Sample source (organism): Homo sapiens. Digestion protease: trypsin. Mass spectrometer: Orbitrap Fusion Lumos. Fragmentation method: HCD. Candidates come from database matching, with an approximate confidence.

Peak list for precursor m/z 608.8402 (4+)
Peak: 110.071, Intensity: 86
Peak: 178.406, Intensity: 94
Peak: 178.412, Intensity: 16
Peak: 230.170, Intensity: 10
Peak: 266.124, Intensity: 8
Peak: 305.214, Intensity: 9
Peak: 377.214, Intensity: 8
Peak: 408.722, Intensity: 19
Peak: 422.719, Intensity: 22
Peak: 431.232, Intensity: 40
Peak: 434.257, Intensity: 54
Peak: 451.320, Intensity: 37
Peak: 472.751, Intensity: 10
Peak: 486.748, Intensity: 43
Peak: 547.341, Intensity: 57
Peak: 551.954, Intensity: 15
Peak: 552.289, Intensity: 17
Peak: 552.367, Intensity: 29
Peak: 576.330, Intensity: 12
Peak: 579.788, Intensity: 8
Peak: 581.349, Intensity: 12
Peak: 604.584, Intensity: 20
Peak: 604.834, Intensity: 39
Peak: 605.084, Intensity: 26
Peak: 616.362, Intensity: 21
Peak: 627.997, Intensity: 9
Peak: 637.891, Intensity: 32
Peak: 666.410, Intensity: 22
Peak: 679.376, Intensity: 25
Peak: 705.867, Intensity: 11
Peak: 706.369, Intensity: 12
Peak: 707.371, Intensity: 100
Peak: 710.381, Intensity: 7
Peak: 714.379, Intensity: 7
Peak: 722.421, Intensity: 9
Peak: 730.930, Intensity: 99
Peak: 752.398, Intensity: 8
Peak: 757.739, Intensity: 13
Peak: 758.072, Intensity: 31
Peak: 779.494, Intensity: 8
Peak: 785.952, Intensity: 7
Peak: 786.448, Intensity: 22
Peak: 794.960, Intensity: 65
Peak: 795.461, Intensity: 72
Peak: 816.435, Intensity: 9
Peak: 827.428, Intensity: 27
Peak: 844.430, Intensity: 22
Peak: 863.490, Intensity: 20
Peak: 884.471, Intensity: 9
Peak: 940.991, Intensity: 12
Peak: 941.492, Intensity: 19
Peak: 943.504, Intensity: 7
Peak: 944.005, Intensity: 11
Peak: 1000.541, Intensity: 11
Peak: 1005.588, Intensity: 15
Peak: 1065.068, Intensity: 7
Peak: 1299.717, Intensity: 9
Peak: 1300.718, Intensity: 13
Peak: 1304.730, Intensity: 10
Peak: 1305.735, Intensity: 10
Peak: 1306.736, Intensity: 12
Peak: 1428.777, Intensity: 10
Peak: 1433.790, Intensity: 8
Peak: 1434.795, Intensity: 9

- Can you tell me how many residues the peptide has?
  Residue count: 14.

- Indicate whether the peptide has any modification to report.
  Yes, the peptide has a TMTpro tag on the N-terminus, carbamidomethylation on C3 and a TMTpro tag on K14.

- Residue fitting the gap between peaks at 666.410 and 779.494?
  Peak-to-peak difference 113.084; matches leucine or isoleucine (L/I), residue mass 113.084.

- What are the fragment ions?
  - 110.071: imm. H
- 266.124: internal HQ
- 305.214: intact tag
- 422.719: b4++
- 434.257: b1
- 451.320: y1
- 486.748: b5++
- 547.341: b2
- 551.954: b10+++
- 552.289: b10+++ isotope
- 552.367: y2
- 579.788: b6++
- 581.349: y7++
- 604.584: prec-NH3++++
- 604.834: prec-NH3++++ isotope
- 605.084: prec-NH3++++ 2nd isotope
- 637.891: y8++
- 666.410: y3
- 679.376: a3
- 705.867: b8-NH3++
- 706.369: b8-NH3++ isotope
- 707.371: b3
- 714.379: b8++
- 722.421: y9-NH3++
- 730.930: y9++
- 779.494: y4
- 785.952: y10-H2O++
- 786.448: y10-NH3++
- 794.960: y10++
- 795.461: y10++ isotope
- 816.435: a4
- 827.428: b10++
- 844.430: b4
- 863.490: y11++
- 940.991: b12++
- 941.492: b12++ isotope
- 943.504: y12++
- 944.005: y12++ isotope
- 1005.588: y6

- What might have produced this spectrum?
  1. [+304.2071]-ELC[+57.0215]HQWLRPEINTK[+304.2071]	99%

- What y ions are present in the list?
  y1, y2, y3, y4, y6, y7, y8, y9, y10, y11 and y12.